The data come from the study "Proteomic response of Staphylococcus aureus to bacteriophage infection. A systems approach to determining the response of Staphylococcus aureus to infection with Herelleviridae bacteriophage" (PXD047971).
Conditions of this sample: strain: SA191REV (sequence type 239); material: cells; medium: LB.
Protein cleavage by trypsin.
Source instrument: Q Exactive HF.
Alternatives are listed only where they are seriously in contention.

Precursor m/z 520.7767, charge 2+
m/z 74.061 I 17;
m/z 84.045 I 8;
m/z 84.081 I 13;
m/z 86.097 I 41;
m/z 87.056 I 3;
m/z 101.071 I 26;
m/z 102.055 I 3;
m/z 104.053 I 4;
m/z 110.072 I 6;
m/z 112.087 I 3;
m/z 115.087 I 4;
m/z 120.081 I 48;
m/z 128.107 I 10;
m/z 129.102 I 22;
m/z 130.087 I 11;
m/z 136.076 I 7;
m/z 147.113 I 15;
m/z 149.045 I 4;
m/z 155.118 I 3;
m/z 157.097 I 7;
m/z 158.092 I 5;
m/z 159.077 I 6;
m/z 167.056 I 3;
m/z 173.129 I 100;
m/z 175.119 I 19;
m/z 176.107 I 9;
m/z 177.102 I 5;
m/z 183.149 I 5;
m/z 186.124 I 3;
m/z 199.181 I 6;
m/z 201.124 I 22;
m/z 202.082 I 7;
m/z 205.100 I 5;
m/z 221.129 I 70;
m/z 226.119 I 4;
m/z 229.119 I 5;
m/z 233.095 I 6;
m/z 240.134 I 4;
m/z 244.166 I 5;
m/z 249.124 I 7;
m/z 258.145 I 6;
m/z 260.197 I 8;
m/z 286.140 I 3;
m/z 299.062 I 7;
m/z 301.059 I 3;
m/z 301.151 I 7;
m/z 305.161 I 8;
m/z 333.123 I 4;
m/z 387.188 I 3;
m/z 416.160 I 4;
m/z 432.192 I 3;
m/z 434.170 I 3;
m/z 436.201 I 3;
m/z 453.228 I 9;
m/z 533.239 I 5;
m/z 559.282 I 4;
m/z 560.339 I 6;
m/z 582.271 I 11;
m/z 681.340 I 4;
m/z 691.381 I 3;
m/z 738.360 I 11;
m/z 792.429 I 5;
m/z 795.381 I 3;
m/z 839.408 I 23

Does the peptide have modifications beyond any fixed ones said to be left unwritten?
None to report.

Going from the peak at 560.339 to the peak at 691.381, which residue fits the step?
It works out to 131.042, which fits methionine (M) (residue mass 131.040).

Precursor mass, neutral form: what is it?
Take the m/z, subtract 1.00728, multiply what remains by 2, and you get 1039.539 Da.

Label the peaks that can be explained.
- a1, 74.061
- K-17 immonium, 84.081
- L/I immonium, 86.097
- N immonium, 87.056
- M immonium, 104.053
- F immonium, 120.081
- y1-18, 129.102
- y1-17, 130.087
- y1, 147.113
- a2, 221.129
- b2, 249.124
- y2, 260.197
- internal SNV, 301.151
- internal MSN, 333.123
- internal MSNV, 432.192
- internal TMSN, 434.170
- y5, 560.339
- y6, 691.381
- y7, 792.429

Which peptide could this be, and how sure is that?
TFTMSNVIK, probability 99%

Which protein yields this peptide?
UvrABC system protein B (uvrB, P67424), residues 50 to 58.

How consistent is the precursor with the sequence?
With a calculated m/z of 520.7759, the error comes to +1.6 ppm.

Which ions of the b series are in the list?
b2.

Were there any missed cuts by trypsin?
No missed cleavages.